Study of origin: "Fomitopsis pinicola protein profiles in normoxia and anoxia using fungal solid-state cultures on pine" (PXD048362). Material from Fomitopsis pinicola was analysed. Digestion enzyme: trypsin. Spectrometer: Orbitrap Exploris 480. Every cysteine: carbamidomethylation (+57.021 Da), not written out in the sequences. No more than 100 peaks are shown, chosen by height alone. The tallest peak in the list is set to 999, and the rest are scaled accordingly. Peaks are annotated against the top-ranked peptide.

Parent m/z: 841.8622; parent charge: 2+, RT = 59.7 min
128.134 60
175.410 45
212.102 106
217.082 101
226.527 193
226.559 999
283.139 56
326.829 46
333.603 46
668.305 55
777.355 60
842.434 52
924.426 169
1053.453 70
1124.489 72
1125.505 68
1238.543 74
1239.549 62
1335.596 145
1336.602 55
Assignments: y6+ (777.355), y7+ (924.426), y8+ (1053.453), y9+ (1124.489), y10+ (1238.543), y11+ (1335.596), y11++ (668.305), b2+ (217.082), internal PNA (283.139), y10+ isotope (1239.549), y11+ isotope (1336.602)
Peptide: TDMPNAEFCAEIER
Reliability: high, 99%
Alternative assignments: -
Chemical formula: C69H107N19O26S2; Monoisotopic mass: 1681.7076 Da; Mass error: +1.3 ppm; Explained intensity: 36%; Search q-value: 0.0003; Order not fixed by the main ion series: T1-D2, C9-R14